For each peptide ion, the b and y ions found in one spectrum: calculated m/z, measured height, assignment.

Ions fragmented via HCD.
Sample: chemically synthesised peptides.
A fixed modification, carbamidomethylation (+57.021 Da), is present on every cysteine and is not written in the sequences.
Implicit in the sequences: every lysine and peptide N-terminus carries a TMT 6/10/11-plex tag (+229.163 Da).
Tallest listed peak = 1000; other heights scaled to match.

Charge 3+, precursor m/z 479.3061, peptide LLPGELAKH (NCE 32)
156.08  740 "y1"
257.17  150 "y2++"
292.69  190 "y3++"
343.25  220 "b1"
349.23  210 "y4++"
413.75  30 "y5++"
442.26  20 "y6++"
456.34  740 "b2"
490.79  160 "y7++"
513.33  400 "y2"
547.33  50 "y8++"
584.37  420 "y3"
610.41  340 "b4"
640.92  1000 "b8++"
697.46  110 "y4"
739.46  930 "b5"
826.50  50 "y5"
852.54  150 "b6"
883.52  40 "y6"
923.58  70 "b7"
980.57  50 "y7"

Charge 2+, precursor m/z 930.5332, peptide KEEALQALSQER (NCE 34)
175.12  1000 "y1"
304.16  90 "y2"
432.22  100 "y3"
519.25  200 "y4"
579.35  430 "b6++"
587.43  470 "b1"
614.87  670 "b7++"
632.34  100 "y5"
671.41  310 "b8++"
703.37  130 "y6"
714.93  160 "b9++"
716.47  270 "b2"
778.96  90 "b10++"
831.43  150 "y7"
843.48  200 "b11++"
845.51  330 "b3"
944.52  100 "y8"
1015.55  230 "y9"
1029.63  180 "b5"
1144.60  170 "y10"
1157.69  160 "b6"
1228.73  130 "b7"
1273.64  170 "y11"
1341.81  90 "b8"
1685.95  90 "b11"

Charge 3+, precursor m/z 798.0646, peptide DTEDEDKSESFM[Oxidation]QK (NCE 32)
345.20  500 "b1"
376.28  348 "y1"
446.24  130 "b2"
504.33  261 "y2"
575.29  239 "b3"
646.32  261 "b7++"
651.37  87 "y3"
689.84  217 "b8++"
690.31  870 "b4"
729.90  761 "y8++"
754.36  696 "b9++"
787.42  130 "y9++"
819.36  152 "b5"
851.94  326 "y10++"
871.41  261 "b11++"
885.47  130 "y5"
909.45  87 "y11++"
934.38  1000 "b6"
944.93  65 "b12++"
973.97  43 "y12++"
1008.96  87 "b13++"
1014.51  43 "y6"
1024.50  152 "y13++"
1101.54  87 "y7"

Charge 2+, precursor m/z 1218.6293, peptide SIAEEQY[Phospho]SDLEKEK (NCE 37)
317.20  1000 "b1"
376.28  680 "y1"
430.29  930 "b2"
501.32  740 "b3"
505.32  230 "y2"
630.37  790 "b4"
759.41  380 "b5"
862.58  560 "y3"
887.47  310 "b6"
966.47  100 "b12++"
991.62  150 "y4"
1003.99  120 "y12++"
1104.70  650 "y5"
1130.50  130 "b7"
1306.76  210 "y7"
1332.56  410 "b9"
1935.94  120 "y11"

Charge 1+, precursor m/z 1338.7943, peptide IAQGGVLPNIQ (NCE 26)
343.25  30 "b1"
414.29  20 "b2"
471.26  90 "y4"
542.35  50 "b3"
584.34  40 "y5"
599.37  30 "b4"
656.39  40 "b5"
755.46  320 "b6"
868.55  1000 "b7"
925.51  20 "y9"
965.60  20 "b8"
996.55  30 "y10"
1079.64  120 "b9"
1192.73  280 "b10"

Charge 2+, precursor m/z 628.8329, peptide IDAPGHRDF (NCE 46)
166.09  130 "y1"
343.25  170 "b1"
410.73  80 "b6++"
437.21  80 "y3"
458.28  1000 "b2"
488.78  130 "b7++"
529.32  420 "b3"
546.29  70 "b8++"
574.27  100 "y4"
626.37  90 "b4"
683.39  540 "b5"
728.35  290 "y6"
799.38  980 "y7"
914.41  150 "y8"

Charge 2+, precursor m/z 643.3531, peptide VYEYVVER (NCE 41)
175.12  700 "y1"
304.16  100 "y2"
329.24  280 "b1"
403.23  80 "y3"
492.30  220 "b2"
502.30  60 "y4"
621.34  990 "b3"
665.36  320 "y5"
784.41  1000 "b4"
794.40  120 "y6"
883.48  420 "b5"
957.47  370 "y7"
982.54  90 "b6"

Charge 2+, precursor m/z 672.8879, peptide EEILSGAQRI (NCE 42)
132.10  60 "y1"
288.20  110 "y2"
359.21  540 "b1"
416.26  40 "y3"
487.30  20 "y4"
488.26  1000 "b2"
544.32  90 "y5"
601.34  810 "b3"
607.34  170 "b9++"
631.35  260 "y6"
714.42  360 "b4"
744.44  260 "y7"
801.46  180 "b5"
857.52  160 "y8"
858.48  340 "b6"
929.51  180 "b7"
986.56  140 "y9"
1057.57  100 "b8"